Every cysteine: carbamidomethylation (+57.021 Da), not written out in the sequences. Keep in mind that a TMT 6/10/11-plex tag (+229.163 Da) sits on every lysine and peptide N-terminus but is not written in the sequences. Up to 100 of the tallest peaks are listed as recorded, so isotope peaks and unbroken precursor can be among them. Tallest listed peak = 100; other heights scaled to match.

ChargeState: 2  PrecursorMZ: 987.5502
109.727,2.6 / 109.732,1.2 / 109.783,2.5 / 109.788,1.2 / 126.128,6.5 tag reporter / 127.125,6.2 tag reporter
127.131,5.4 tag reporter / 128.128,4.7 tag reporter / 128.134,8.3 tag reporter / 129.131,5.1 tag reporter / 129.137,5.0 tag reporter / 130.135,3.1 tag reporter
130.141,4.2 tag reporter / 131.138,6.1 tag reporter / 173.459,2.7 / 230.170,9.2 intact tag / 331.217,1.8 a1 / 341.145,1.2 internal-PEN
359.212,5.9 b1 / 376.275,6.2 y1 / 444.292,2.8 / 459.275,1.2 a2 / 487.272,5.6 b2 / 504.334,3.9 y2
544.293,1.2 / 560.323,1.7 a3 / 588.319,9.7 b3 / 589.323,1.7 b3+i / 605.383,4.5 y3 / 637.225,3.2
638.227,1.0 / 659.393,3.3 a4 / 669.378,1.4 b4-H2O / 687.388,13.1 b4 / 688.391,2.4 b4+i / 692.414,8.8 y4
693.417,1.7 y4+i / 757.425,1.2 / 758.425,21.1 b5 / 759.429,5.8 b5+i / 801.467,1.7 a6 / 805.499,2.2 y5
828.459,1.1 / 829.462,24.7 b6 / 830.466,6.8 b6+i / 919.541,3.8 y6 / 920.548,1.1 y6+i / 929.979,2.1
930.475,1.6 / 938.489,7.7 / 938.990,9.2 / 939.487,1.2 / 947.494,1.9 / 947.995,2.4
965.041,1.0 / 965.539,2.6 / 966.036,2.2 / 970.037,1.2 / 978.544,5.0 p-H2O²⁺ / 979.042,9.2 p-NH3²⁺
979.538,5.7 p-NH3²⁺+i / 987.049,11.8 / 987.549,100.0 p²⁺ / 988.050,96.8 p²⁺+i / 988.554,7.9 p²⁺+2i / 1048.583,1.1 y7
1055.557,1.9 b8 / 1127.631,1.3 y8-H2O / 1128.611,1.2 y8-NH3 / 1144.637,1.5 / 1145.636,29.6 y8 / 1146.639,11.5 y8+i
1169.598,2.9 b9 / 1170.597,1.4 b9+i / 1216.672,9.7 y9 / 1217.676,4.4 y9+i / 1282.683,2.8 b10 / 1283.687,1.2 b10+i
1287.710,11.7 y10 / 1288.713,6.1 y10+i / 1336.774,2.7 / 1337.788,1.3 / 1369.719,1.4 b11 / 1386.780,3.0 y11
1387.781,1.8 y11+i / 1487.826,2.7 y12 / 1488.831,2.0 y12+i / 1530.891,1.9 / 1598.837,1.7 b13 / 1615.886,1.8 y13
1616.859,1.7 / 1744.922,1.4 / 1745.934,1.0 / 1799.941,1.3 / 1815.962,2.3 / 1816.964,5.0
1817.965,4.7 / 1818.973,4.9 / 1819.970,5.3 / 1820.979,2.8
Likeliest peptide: EQTVAAPENISTQK
P(correct): 99%
Molecular formula: C79[13C]8H146N20[15N]2O29; Mass error: +1.2 ppm; Share of listed intensity explained: 84%; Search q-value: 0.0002; Source protein: Protein SPATA31F1 (SPATA31F1, Q6ZU69); Precursor neutral mass: 1973.086 Da

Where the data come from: Sample species: Homo sapiens. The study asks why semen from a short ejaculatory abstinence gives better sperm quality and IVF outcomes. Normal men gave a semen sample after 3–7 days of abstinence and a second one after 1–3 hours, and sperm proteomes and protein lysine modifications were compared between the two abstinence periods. Recorded for this sample: material: sperm from semen; clinical group: normal. Protease used: trypsin. Instrument: Orbitrap Fusion (fragmentation by HCD).